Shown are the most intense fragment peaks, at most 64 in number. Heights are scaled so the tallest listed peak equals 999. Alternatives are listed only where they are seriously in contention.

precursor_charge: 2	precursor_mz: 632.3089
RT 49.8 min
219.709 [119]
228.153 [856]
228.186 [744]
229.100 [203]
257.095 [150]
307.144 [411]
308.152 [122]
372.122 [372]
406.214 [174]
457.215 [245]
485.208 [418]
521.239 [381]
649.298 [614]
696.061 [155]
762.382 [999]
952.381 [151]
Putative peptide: C(+57.02)LDLLQDVC(+57.02)K, confident
Calculated mass: 1262.5999 Da
Identified fragments: y2 (307.14); y3 (406.21); y4 (521.24); y5 (649.30); y6 (762.38)

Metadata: The specimen is from Equus caballus. Ejaculates separated into seminal plasma and sperm pellet; proteins digested and analysed by Vanquish nanoLC with Orbitrap Exploris 240 in DDA mode; Sequest HT search against horse UniProt proteome, 1% FDR. Conditions of this sample: material: spermatozoa (semen pellet). Protease used: trypsin. Fragmentation was done with HCD.